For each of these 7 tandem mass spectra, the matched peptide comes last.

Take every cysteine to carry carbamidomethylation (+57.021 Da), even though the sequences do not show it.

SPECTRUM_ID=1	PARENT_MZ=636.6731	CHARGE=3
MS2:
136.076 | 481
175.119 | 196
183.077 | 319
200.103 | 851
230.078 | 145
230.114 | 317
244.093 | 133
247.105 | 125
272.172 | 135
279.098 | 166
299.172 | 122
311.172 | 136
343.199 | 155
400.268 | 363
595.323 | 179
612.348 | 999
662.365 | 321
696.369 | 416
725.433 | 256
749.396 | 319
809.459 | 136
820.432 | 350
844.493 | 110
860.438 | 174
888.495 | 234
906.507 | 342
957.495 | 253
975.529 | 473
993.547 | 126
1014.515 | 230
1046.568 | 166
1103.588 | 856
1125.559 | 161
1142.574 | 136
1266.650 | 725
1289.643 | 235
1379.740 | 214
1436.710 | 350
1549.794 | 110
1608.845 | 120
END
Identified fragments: [(175.119, "y1"), (272.172, "y2"), (400.268, "y3"), (612.348, "y5"), (725.433, "y6"), (888.495, "y7"), (975.529, "y8"), (1046.568, "y9"), (1103.588, "y10"), (1266.650, "y11"), (1379.740, "y12"), (1608.845, "y14"), (200.103, "b2"), (299.172, "b3"), (595.323, "y5-NH3"), (183.077, "b2-NH3"), (230.114, "int. TQ"), (343.199, "int. TQL"), (136.076, "Y immonium")]
Top candidate: AQVTQLYGASYLPDKPR selected as M+1
Match confidence: very high
Alternative assignments: -
Mods: none | Calculated monoisotopic mass: 1905.9949 Da | Share of listed intensity explained: 62%

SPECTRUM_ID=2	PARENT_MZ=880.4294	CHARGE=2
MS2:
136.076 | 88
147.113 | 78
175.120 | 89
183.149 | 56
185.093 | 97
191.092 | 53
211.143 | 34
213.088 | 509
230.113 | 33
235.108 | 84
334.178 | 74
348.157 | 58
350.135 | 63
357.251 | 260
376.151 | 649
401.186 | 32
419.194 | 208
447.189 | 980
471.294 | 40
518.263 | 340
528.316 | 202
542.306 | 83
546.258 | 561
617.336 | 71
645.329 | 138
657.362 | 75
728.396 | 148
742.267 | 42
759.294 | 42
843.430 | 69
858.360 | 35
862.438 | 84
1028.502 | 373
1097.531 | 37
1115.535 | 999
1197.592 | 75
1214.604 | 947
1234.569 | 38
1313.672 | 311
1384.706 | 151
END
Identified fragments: [(147.113, "y1"), (357.251, "y3"), (471.294, "y4"), (528.316, "y5"), (657.362, "y6"), (728.396, "y7"), (843.430, "y8"), (1028.502, "y10"), (1115.535, "y11"), (1214.604, "y12"), (1313.672, "y13"), (1384.706, "y14"), (213.088, "b2"), (376.151, "b3"), (447.189, "b4"), (546.258, "b5"), (645.329, "b6"), (1097.531, "y11-H2O"), (185.093, "a2"), (348.157, "a3"), (419.194, "a4"), (518.263, "a5"), (183.149, "int. PI-CO"), (211.143, "int. PI"), (235.108, "int. YA"), (334.178, "int. YAV"), (350.135, "int. DYA"), (136.076, "Y immonium")]
Top candidate: PDYAVVSGQDAEGNPIK
Match confidence: very high
Alternative assignments: -
Mods: none | Calculated monoisotopic mass: 1758.8424 Da | Error: +1.0 ppm | Share of listed intensity explained: 92%

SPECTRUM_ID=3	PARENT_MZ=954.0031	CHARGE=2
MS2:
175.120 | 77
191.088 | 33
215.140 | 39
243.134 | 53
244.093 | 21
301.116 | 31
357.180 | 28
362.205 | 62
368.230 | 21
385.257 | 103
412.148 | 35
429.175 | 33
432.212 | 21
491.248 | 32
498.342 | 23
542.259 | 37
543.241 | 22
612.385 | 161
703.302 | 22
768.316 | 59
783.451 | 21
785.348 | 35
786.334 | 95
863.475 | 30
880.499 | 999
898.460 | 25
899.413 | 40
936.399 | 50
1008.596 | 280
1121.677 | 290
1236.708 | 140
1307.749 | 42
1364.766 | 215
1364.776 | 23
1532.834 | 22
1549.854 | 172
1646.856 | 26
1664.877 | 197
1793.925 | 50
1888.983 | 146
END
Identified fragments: [(175.120, "y1"), (385.257, "y3"), (498.342, "y4"), (612.385, "y5"), (783.451, "y7"), (880.499, "y8"), (1008.596, "y9"), (1121.677, "y10"), (1236.708, "y11"), (1307.749, "y12"), (1364.766, "y13"), (1549.854, "y15"), (1664.877, "y16"), (1793.925, "y17"), (243.134, "b2"), (543.241, "b5"), (786.334, "b8"), (899.413, "b9"), (368.230, "y3-NH3"), (863.475, "y8-NH3"), (1532.834, "y15-NH3"), (1646.856, "y16-H2O"), (768.316, "b8-H2O"), (215.140, "a2"), (244.093, "int. GAD"), (301.116, "int. N[Deamidated]GQ"), (357.180, "int. GADI")]
Top candidate: IEN[Deamidated]GQGADIKPGNNLPLR
Match confidence: very high
Alternative assignments: -
Mods: deamidation on N3 | Calculated monoisotopic mass: 1905.9908 Da | Error: +0.4 ppm | Share of listed intensity explained: 86%

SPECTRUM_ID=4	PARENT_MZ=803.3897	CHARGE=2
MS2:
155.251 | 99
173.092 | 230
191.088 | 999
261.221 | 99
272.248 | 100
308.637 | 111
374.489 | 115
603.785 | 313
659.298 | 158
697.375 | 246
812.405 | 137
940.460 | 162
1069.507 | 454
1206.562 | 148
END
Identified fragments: [(697.375, "y7"), (812.405, "y8"), (940.460, "y9"), (1069.507, "y10"), (1206.562, "y11"), (603.785, "y11 2+"), (173.092, "b2"), (659.298, "y12-NH3 2+")]
Top candidate: TAVQHEQN[Deamidated]GTGHAVR
Match confidence: high
Alternative assignments: -
Mods: deamidation on N8 | Calculated monoisotopic mass: 1604.7655 Da | Error: -0.4 ppm | Share of listed intensity explained: 55%

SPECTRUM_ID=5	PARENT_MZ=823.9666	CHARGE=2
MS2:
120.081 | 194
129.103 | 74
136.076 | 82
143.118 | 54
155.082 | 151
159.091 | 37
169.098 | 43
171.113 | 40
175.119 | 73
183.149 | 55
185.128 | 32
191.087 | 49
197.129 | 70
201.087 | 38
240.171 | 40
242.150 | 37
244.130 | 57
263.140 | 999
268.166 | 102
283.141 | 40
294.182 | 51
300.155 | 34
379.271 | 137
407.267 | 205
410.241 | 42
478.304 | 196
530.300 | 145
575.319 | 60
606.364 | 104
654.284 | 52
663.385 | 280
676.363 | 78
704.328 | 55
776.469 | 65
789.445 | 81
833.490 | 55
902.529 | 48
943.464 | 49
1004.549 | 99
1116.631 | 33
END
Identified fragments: [(263.140, "y2"), (530.300, "y5"), (197.129, "b2"), (294.182, "b3"), (407.267, "b4"), (478.304, "b5"), (606.364, "b6"), (663.385, "b7"), (776.469, "b8"), (833.490, "b9"), (1004.549, "b12"), (379.271, "a4"), (143.118, "int. GL-CO"), (155.082, "int. GP"), (171.113, "int. GL"), (185.128, "int. LA"), (268.166, "int. GPL"), (410.241, "int. PLAQ"), (120.081, "F immonium")]
Top candidate: [Delta:H(2)C(2)]-LGPLAQGLGGGGIPGLPF
Match confidence: high
Alternative assignments: -
Mods: an acetaldehyde adduct on the N-terminus | Calculated monoisotopic mass: 1645.9192 Da | Error: -0.3 ppm | Share of listed intensity explained: 73%

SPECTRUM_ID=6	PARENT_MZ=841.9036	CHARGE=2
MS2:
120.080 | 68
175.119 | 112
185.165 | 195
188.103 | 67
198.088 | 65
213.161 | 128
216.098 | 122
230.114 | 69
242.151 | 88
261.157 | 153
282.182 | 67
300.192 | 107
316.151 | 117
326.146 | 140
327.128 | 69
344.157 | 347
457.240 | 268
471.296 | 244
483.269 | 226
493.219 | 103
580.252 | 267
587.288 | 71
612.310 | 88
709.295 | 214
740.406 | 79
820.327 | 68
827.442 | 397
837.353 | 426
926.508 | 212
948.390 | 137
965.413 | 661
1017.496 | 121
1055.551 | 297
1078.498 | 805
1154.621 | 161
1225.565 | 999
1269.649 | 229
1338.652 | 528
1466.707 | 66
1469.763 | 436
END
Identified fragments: [(175.119, "y1"), (493.219, "y4"), (580.252, "y5"), (709.295, "y6"), (837.353, "y7"), (965.413, "y8"), (1078.498, "y9"), (1225.565, "y10"), (1338.652, "y11"), (1466.707, "y12"), (216.098, "b2"), (344.157, "b3"), (457.240, "b4"), (820.327, "y7-NH3"), (948.390, "y8-NH3"), (198.088, "b2-H2O"), (326.146, "b3-H2O"), (327.128, "b3-NH3"), (587.288, "b5-NH3"), (827.442, "b7-H2O"), (188.103, "a2"), (230.114, "int. TQ"), (242.151, "int. QL"), (120.080, "F immonium")]
Top candidate: NTQLFLQQESGTCR selected as M+1
Match confidence: very high
Alternative assignments: -
Mods: only the fixed ones | Calculated monoisotopic mass: 1680.7890 Da | Share of listed intensity explained: 68%

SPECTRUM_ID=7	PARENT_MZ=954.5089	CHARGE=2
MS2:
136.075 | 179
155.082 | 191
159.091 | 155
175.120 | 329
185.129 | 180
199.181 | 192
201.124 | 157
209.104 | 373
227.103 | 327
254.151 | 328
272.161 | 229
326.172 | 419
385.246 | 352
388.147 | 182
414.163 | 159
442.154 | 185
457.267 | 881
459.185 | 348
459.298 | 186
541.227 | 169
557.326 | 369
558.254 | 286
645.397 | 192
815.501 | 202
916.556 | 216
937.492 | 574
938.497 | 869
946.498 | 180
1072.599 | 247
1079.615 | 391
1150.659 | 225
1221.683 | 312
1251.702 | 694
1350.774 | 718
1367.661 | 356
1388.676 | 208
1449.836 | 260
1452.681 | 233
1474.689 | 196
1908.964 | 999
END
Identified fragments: [(459.298, "y4"), (645.397, "y6"), (815.501, "y8"), (916.556, "y9"), (1079.615, "y10"), (1150.659, "y11"), (1251.702, "y12"), (1350.774, "y13"), (1449.836, "y14"), (388.147, "b4"), (459.185, "b5"), (558.254, "b6"), (442.154, "b5-NH3"), (541.227, "b6-NH3"), (254.151, "int. VTA-H2O"), (272.161, "int. VTA"), (136.075, "Y immonium")]
Top candidate: NSN[Deamidated]AAVVTAYTGLSVAQLK
Match confidence: high
Alternative assignments: N[Deamidated]SNAAVVTAYTGLSVAQLK (very low)
The site of the modification is ambiguous.
Mods: deamidation on N3 | Calculated monoisotopic mass: 1907.0000 Da | Error: +1.7 ppm | Share of listed intensity explained: 38%

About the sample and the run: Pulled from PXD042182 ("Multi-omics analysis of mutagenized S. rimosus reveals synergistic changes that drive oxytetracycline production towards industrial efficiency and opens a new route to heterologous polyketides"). Species sampled: Streptomyces rimosus subsp. rimosus. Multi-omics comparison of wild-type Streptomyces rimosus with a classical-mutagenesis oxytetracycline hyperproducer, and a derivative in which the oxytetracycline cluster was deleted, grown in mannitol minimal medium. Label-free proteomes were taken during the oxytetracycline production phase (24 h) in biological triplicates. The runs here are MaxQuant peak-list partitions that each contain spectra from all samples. Enzyme: trypsin. Spectra were acquired on Q Exactive HF. Peaks come from MaxQuant's processed lists, in which most multiply charged fragments are given as 1+.